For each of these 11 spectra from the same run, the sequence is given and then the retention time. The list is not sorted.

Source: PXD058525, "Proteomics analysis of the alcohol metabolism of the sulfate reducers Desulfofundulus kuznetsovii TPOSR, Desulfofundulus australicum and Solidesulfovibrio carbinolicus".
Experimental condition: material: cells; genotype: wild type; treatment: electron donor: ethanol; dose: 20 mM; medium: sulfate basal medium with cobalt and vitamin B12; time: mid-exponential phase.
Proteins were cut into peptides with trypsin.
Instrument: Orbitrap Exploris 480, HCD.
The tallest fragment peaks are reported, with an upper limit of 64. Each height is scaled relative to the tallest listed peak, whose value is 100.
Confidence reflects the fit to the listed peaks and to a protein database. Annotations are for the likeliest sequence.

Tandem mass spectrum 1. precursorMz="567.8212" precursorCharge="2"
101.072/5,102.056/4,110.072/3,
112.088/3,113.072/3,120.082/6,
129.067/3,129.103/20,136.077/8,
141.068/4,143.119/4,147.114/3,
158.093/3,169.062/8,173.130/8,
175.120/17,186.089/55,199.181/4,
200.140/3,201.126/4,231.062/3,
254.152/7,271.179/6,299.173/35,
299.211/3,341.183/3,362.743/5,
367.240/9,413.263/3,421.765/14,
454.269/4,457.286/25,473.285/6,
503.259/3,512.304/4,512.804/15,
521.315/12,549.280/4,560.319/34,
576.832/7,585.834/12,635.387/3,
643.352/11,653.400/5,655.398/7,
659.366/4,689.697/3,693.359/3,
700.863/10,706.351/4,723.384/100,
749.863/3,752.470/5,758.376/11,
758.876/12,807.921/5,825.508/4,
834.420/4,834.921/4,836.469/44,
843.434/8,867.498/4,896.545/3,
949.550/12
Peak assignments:
  723.384 y6
  186.089 b2
  836.469 y7
  299.173 b3
  560.319 y5
  175.120 y1
  949.550 y8
  173.130 int(SI-CO)
  136.077 Y immonium
  169.062 b2-NH3
  271.179 a3
  473.285 y4
  706.351 y6-NH3
  201.126 int(SI)
  158.093 a2
  112.088 R-NH3 immonium
Best candidate: ANLLYSINAR
Estimated confidence: 99%
Retention time: 26.1 min

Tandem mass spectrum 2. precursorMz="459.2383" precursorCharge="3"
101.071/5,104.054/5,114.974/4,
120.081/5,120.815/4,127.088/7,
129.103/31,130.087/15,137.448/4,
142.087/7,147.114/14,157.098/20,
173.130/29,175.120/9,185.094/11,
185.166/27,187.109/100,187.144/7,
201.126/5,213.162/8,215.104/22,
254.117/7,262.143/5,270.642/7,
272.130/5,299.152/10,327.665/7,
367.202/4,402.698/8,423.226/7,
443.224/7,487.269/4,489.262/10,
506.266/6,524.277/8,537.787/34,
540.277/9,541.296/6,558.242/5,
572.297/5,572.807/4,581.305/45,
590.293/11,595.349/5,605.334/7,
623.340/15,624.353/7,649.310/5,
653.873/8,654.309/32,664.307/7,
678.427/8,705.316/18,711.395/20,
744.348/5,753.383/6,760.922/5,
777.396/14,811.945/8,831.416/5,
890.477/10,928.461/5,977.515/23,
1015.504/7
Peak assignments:
  187.109 a2
  581.305 y10(2+)
  537.787 y9(2+)
  129.103 y1-H2O
  977.515 y8
  215.104 b2
  130.087 y1-NH3
  777.396 y6
  147.114 y1
  489.262 y8(2+)
  890.477 y7
  664.307 y5
  572.297 y10-H2O(2+)
  262.143 y2
  104.054 M immonium
Best candidate: DVSPSIIRDMDK
Estimated confidence: 99%
Retention time: 23.3 min

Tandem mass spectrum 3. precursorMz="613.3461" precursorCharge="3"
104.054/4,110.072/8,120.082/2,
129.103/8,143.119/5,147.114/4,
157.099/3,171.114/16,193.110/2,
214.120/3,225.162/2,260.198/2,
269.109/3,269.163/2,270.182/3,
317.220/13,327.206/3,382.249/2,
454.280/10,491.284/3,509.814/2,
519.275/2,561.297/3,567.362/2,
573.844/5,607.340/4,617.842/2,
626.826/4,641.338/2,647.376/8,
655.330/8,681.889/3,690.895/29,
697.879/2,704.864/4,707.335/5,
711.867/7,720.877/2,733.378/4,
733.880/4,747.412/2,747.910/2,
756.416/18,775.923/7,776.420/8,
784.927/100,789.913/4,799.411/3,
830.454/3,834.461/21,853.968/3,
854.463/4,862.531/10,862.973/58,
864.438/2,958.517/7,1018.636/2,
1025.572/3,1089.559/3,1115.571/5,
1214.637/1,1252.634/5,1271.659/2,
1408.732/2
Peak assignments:
  784.927 y14(2+)
  862.973 y16(2+)
  690.895 y12(2+)
  834.461 y15(2+)
  756.416 y13(2+)
  171.114 b2
  317.220 y3
  454.280 y4
  776.420 y14-NH3(2+)
  110.072 H immonium
  129.103 y1-H2O
  647.376 y11(2+)
  775.923 y14-H2O(2+)
  143.119 a2
  573.844 y10(2+)
  854.463 y16-NH3(2+)
  147.114 y1
  789.913 b15(2+)
  607.340 precursor-H2O(3+)
  104.054 M immonium
  157.099 int(GV)
  853.968 y16-H2O(2+)
  681.889 y12-H2O(2+)
  270.182 b3
  327.206 b4
  214.120 int(GVG)
  747.910 y13-NH3(2+)
  509.814 y9(2+)
  567.362 y5
  120.082 F immonium
  1271.659 b12
  747.412 y13-H2O(2+)
  260.198 y2
Best candidate: LGVGMSFQRPPTIHGLK
Estimated confidence: 99%
Retention time: 24.7 min

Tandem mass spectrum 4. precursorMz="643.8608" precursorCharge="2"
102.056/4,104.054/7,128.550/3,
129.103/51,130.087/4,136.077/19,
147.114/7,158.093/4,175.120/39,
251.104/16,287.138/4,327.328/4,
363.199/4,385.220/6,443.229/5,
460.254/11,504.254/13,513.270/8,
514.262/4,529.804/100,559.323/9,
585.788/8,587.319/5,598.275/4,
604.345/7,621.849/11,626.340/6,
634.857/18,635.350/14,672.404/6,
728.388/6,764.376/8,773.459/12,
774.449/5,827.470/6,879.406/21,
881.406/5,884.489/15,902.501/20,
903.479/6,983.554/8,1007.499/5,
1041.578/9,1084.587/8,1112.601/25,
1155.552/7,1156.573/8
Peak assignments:
  529.804 y9(2+)
  175.120 y1
  1112.601 b10
  902.501 y8
  634.857 precursor-H2O(2+)
  884.489 b8
  635.350 precursor-NH3(2+)
  773.459 y7
  460.254 y4
  1041.578 y9-NH3
  559.323 y5
  983.554 b9
  827.470 b7
  672.404 y6
  385.220 b3
  443.229 y4-NH3
  587.319 y10(2+)
  514.262 b4
  158.093 y1-NH3
  287.138 y2-NH3
  102.056 E immonium
Best candidate: LDRETLVGVER
Estimated confidence: 99%
Retention time: 16.4 min

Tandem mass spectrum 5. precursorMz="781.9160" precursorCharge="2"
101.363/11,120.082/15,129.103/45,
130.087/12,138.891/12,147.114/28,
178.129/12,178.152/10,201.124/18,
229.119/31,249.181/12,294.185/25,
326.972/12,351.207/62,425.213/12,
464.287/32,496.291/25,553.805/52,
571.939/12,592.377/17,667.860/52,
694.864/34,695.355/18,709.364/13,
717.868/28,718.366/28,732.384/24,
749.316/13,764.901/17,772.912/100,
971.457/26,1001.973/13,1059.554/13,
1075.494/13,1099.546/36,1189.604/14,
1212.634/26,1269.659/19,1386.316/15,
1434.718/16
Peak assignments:
  772.912 precursor-H2O(2+)
  351.207 y3
  553.805 y9(2+)
  667.860 y11(2+)
  129.103 y1-H2O
  1099.546 b9
  464.287 y4
  229.119 b2
  147.114 y1
  971.457 b8
  1212.634 b10
  294.185 y2
  496.291 y8(2+)
  732.384 y12(2+)
  1269.659 b11
  201.124 a2
  592.377 y5
  120.082 F immonium
  130.087 y1-NH3
Best candidate: VELDDRNEKLGFK
Estimated confidence: 99%
Retention time: 17.1 min

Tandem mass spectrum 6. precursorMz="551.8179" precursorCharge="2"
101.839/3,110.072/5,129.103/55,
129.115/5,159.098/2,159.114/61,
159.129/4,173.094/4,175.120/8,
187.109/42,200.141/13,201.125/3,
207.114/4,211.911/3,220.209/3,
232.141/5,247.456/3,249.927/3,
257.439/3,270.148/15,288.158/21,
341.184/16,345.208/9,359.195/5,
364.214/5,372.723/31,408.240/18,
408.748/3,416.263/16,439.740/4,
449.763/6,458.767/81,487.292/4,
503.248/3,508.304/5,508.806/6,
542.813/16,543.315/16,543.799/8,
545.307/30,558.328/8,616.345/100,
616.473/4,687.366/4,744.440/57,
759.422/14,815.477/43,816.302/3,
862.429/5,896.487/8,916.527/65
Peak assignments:
  616.345 y6
  458.767 y9(2+)
  916.527 y9
  159.114 a2
  744.440 y7
  815.477 y8
  187.109 b2
  372.723 y7(2+)
  545.307 y5
  288.158 b3
  408.240 y8(2+)
  543.315 precursor-H2O(2+) M+1
  542.813 precursor-H2O(2+)
  341.184 b4-H2O
  416.263 y4
  270.148 b3-H2O
  200.141 int(AK)
  558.328 b6
  175.120 y1
  449.763 y9-H2O(2+)
  508.806 y10(2+) M+1
  508.304 y10(2+)
  232.141 y2
  364.214 y7-NH3(2+)
  359.195 b4
  129.115 R immonium
  487.292 b5
  687.366 b7
  173.094 int(TA)
  201.125 int(VT)
Best candidate: SVTAKAEAIGR
Estimated confidence: 99%
Retention time: 9.1 min

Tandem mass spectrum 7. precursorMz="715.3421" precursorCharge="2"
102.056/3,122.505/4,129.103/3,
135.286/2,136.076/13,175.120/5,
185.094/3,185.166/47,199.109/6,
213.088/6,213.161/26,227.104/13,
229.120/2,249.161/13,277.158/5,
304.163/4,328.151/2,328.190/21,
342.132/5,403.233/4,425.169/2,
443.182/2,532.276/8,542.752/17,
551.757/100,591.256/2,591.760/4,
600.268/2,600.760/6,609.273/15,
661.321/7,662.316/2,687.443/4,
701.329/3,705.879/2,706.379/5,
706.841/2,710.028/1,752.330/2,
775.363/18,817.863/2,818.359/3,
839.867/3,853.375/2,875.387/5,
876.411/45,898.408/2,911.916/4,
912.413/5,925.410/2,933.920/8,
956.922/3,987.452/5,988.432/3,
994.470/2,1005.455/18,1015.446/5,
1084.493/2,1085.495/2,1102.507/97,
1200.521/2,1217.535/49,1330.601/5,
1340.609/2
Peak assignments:
  551.757 y9(2+)
  1102.507 y9
  1217.535 y10
  185.166 a2
  876.411 y7
  213.161 b2
  328.190 b3
  1005.455 y8
  775.363 y6
  542.752 y9-H2O(2+)
  609.273 y10(2+)
  227.104 int(PE)
  532.276 y4
  661.321 y5
  213.088 int(DP)
  199.109 int(PE-CO)
  600.760 y10-NH3(2+)
  342.132 int(DPE)
  175.120 y1
  987.452 y8-H2O
  403.233 y3
  304.163 y2
  102.056 E immonium
  185.094 int(DP-CO)
  988.432 y8-NH3
  229.120 int(LD)
  443.182 int(DPET)
  600.268 y10-H2O(2+)
  1085.495 y9-H2O M+1
  706.841 precursor-NH3(2+)
  1084.493 y9-H2O
  328.151 int(PET)
Best candidate: VLDPETNEEVER
Estimated confidence: 90%
Retention time: 15.0 min

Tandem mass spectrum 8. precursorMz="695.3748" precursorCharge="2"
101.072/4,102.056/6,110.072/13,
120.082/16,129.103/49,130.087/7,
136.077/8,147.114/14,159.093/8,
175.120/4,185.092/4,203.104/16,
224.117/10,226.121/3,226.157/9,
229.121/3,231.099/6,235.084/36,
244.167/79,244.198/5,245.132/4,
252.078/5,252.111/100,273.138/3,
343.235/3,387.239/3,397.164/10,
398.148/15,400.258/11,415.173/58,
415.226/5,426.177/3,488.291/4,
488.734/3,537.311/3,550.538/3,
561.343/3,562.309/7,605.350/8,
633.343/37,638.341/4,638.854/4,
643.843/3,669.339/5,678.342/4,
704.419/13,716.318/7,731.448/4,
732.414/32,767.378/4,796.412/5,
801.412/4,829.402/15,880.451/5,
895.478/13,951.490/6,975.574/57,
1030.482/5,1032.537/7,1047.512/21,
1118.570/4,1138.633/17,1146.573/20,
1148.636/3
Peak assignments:
  252.111 b2
  244.167 y2
  415.173 b3
  975.574 y9
  129.103 y1-H2O
  633.343 int(PFGLFA)
  235.084 b2-NH3
  1047.512 b9
  1146.573 b10
  1138.633 y10
  120.082 F immonium
  829.402 b7
  398.148 b3-NH3
  147.114 y1
  110.072 H immonium
  224.117 a2
  397.164 b3-H2O
  226.157 y2-H2O
  136.077 Y immonium
  130.087 y1-NH3
  716.318 b6
  1030.482 b9-NH3
  488.291 y9(2+)
  731.448 y7
  245.132 int(PF)
  801.412 a7
  488.734 b8(2+)
  343.235 y3
  561.343 y5
Best candidate: NHYPFGLFAVPK
Estimated confidence: 99%
Retention time: 31.3 min

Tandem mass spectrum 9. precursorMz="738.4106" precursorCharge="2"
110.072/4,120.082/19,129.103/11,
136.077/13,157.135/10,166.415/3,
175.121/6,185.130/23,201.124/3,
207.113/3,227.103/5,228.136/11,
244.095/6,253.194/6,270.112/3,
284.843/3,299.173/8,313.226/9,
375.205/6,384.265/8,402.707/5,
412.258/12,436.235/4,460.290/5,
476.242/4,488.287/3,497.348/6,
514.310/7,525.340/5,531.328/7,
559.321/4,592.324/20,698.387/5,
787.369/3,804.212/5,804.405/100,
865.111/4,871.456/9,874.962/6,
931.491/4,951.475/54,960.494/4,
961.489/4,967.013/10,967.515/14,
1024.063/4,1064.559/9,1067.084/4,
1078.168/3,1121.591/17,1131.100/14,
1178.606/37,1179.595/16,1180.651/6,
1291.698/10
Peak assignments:
  804.405 y7
  951.475 y8
  1178.606 y11
  185.130 b2
  592.324 y5
  120.082 F immonium
  1121.591 y10
  412.258 b5
  228.136 int(LGG)
  157.135 a2
  1291.698 y12
  1064.559 y9
  384.265 a5
  299.173 int(ALGG)
  375.205 int(GGLF)
  175.121 y1
  497.348 a6
  402.707 y7(2+)
  525.340 b6
  476.242 y8(2+)
  787.369 y7-NH3
Best candidate: LALGGLFPDAFQAR
Estimated confidence: 99%
Retention time: 40.6 min

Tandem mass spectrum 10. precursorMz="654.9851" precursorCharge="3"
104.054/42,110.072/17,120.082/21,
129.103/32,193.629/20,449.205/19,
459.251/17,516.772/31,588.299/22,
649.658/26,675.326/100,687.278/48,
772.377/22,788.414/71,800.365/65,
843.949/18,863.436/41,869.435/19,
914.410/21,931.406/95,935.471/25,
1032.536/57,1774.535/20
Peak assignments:
  675.326 y5
  931.406 b8
  788.414 y6
  800.365 b7
  1032.536 y8
  687.278 b6
  104.054 M immonium
  516.772 y8(2+)
  588.299 y4
  120.082 F immonium
  110.072 H immonium
  459.251 y3
Best candidate: DSFAHELMPFLSEHFR
Estimated confidence: 90%
Retention time: 40.4 min

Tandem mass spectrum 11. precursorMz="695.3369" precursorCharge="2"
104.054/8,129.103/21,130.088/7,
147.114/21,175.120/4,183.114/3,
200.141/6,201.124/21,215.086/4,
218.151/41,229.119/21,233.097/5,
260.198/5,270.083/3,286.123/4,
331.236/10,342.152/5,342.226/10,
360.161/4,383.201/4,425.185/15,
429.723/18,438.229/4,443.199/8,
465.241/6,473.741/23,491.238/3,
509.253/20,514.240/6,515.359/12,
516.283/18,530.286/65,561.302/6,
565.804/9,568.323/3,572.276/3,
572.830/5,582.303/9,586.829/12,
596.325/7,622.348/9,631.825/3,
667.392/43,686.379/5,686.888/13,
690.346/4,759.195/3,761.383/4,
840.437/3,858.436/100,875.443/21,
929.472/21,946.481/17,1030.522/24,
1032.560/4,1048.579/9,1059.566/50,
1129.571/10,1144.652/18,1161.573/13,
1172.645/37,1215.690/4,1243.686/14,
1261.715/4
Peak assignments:
  858.436 y8
  1030.522 y10
  229.119 b2
  201.124 a2
  929.472 y9
  429.723 y8(2+)
  1161.573 y11
  443.199 b4-H2O
  104.054 M immonium
  561.302 y5
  465.241 y9(2+)
  514.240 b5-H2O
  342.152 b3-H2O
  175.120 y1
  690.346 y6
  360.161 b3
  761.383 y7
  572.276 y11-H2O(2+)
Best candidate: EVMTAPAETVGER
Estimated confidence: 90%
Probably mixed in: GKRPSFSDALIAK/2 at m/z 695.40, with y1 147.114, y2 218.151, y3 331.236, b3 342.226, y5 515.359, b8 875.443, b9 946.481, y10 1048.579, b10 1059.566, b11 1172.645, b12 1243.686
Retention time: 16.5 min